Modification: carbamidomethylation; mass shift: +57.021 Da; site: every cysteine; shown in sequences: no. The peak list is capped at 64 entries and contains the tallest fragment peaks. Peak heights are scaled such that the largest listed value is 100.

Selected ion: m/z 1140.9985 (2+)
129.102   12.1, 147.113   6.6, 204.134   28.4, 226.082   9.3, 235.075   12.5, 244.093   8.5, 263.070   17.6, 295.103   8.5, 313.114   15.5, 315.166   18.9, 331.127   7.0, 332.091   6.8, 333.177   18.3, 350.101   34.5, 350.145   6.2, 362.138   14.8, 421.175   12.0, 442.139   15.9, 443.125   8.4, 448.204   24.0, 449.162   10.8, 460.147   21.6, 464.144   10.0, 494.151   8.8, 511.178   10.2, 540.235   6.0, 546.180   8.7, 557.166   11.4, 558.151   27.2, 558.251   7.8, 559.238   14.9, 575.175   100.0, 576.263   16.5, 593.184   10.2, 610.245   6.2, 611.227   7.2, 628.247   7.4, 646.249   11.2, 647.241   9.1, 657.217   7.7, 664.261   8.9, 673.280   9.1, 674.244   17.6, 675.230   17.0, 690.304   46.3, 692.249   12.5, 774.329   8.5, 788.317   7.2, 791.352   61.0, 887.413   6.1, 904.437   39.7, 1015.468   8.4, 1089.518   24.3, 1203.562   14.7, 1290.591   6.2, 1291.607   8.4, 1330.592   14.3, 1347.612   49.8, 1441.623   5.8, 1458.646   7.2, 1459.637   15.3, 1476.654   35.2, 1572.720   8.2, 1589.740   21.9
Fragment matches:
147.113  y1+
204.134  y2+
333.177  y3+
448.204  y4+
576.263  y5+
690.304  y6+
791.352  y7+
904.437  y8+
1089.518  y10+
1203.562  y11+
1290.591  y12+
1347.612  y13+
1476.654  y14+
1589.740  y15+
244.093  b2+
331.127  b3+
593.184  b5+
692.249  b6+
129.102  y1-H2O+
315.166  y3-H2O+
558.251  y5-H2O+
559.238  y5-NH3+
673.280  y6-NH3+
774.329  y7-NH3+
887.413  y8-NH3+
1015.468  y9-NH3+
1330.592  y13-NH3+
1458.646  y14-H2O+
1459.637  y14-NH3+
1572.720  y15-NH3+
226.082  b2-H2O+
313.114  b3-H2O+
460.147  b4-H2O+
575.175  b5-H2O+
674.244  b6-H2O+
675.230  b6-NH3+
788.317  b7-NH3+
664.261  a6+
235.075  int(SM(ox))
263.070  int(M(ox)D)
332.091  int(SM(ox)D-H2O)
350.101  int(SM(ox)D)
362.138  int(M(ox)DV)
464.144  int(NSM(ox)D)
Proposed peptides:
  ENSM(ox)DVIEGSNGQLTNQDEGK (confidence 99%)
Molecular formula: C89H145N27O41S | Error: +0.5 ppm | Cleavages seen: 17 of 20 | Residues the ladder does not order: E1-N2, M4-D5, G12-Q13

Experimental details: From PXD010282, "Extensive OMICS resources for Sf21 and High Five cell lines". The study's record names Spodoptera frugiperda and Trichoplusia ni. Conditions of this sample: strain: Sf21; material: cells; extract: tryptic peptides, high pH reversed-phase prefractionated; method: MaxQuant Andromeda peak list, HCD FTMS. Digestion protease: trypsin. These are deconvoluted peaks, so an ion of higher charge, the precursor included, can appear at its 1+ m/z.